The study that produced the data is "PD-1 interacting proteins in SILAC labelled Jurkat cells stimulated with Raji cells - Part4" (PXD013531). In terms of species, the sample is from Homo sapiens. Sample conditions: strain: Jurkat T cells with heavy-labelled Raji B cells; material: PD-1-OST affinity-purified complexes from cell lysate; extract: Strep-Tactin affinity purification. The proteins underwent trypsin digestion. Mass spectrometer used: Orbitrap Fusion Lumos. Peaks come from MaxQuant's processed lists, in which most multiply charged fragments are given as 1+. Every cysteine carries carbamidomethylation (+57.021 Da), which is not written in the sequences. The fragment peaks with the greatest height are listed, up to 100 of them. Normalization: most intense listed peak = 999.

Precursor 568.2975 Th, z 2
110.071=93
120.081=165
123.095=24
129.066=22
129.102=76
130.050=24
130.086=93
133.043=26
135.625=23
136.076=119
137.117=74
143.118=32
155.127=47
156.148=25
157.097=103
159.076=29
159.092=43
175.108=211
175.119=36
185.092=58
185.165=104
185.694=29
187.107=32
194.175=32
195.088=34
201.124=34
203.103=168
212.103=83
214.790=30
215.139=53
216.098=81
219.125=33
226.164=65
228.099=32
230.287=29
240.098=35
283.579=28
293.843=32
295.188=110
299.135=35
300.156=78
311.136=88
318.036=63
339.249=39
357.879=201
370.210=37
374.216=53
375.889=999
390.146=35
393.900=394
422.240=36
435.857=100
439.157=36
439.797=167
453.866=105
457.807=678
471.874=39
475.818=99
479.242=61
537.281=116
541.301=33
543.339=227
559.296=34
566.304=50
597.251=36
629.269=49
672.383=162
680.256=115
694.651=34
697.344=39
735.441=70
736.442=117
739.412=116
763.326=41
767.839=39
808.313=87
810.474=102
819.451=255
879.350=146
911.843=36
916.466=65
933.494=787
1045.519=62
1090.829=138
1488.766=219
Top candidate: TTNFEGFLAK(+8)
Assignment confidence: almost certain, 99%
Mods: a heavy SILAC label on K10
Molecular formula: C46[13C]6H78N10[15N]2O16
Monoisotopic mass: 1134.5801 Da
Mass error: +0.3 ppm
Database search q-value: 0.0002
Taxon: Homo sapiens
Observed mass: 1134.580 Da
Fragment annotation: imm. F at 120.081, y1-H2O at 137.117, y1 at 155.127, a2 at 175.108, b2-H2O at 185.092, b2 at 203.103, y2 at 226.164, b3-H2O at 299.135, y3 at 339.249, y5 at 543.339, prec-H2O^2 at 559.296, y6 at 672.383, y7 at 819.451, y8-NH3 at 916.466, y8 at 933.494